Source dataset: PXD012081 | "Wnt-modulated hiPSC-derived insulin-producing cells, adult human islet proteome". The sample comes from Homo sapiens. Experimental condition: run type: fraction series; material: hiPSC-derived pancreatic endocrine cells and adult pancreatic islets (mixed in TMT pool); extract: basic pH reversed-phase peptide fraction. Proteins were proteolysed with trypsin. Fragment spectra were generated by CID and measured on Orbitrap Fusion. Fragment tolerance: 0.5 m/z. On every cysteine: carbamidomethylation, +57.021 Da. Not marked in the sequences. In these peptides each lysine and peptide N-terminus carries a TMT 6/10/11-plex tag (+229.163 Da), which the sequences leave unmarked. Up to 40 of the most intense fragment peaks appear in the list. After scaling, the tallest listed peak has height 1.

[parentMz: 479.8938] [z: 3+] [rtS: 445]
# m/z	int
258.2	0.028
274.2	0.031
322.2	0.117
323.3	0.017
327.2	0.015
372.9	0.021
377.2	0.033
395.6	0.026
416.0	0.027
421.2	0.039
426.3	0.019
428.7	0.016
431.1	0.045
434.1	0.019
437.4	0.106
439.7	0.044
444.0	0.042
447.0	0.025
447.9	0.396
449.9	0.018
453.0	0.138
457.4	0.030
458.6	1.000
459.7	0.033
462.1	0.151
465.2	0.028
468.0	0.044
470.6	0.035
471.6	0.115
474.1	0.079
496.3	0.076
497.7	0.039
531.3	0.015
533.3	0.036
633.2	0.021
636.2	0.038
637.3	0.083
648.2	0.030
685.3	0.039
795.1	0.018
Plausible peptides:
- EHM[Oxidation]M[Oxidation]DGVTTR: 99%
Modified residues: oxidation on M3 and oxidation on M4 | Chemical formula: C54[13C]4H97N16[15N]O21S2 | Calculated monoisotopic mass: 1436.6591 Da | Backbone bonds with an ion: 4 of 9 | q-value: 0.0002 | Neutral mass: 1436.660 Da
Peaks accounted for: 377.2 -> y3 | 533.3 -> y5 | 471.6 -> y8++ | 496.3 -> b2 | 322.2 -> b3++ | 453.0 -> b5++